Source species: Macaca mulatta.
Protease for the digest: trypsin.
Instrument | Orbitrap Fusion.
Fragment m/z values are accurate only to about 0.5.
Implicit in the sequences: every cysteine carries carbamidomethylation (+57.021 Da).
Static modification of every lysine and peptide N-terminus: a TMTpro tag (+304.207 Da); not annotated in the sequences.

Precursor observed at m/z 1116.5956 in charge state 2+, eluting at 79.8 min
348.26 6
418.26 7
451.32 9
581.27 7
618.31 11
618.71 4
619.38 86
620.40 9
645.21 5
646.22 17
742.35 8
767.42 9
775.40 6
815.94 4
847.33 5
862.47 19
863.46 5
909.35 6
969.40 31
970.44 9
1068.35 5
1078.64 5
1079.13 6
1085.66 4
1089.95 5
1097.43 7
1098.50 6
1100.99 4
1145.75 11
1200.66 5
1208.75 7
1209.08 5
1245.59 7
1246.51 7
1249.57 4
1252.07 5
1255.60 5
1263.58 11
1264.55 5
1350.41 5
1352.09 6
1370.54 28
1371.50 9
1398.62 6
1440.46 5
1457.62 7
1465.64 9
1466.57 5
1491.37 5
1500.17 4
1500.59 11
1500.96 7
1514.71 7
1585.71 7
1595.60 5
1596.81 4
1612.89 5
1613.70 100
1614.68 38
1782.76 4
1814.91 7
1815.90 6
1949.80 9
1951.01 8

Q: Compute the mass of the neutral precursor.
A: The neutral mass is 2231.177 Da, from (m/z − 1.00728) × 2.

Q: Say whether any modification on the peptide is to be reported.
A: No, none.

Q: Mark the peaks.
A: 418.26 b1; 451.32 y1; 581.27 b2; 619.38 y3; 620.40 y3+i; 767.42 b3; 775.40 y5; 862.47 y6; 863.46 y6+i; 969.40 b5; 970.44 b5+i; 1078.64 y8; 1097.43 b6; 1098.50 b6+i; 1245.59 y10-H2O; 1246.51 y10-NH3; 1255.60 b8; 1263.58 y10; 1264.55 y10+i; 1370.54 b9; 1371.50 b9+i; 1457.62 b10; 1465.64 y12; 1466.57 y12+i; 1514.71 b11; 1585.71 a12; 1595.60 b12-H2O; 1613.70 b12; 1614.68 b12+i; 1814.91 y14; 1815.90 y14+i

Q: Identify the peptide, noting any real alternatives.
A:
#1 LYWSDQGTDSGVPAK (confidence 99%)

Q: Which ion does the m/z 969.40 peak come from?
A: The identity of the m/z 969.40 peak is b5: the first 5 residues (LYWSD), charge 1+.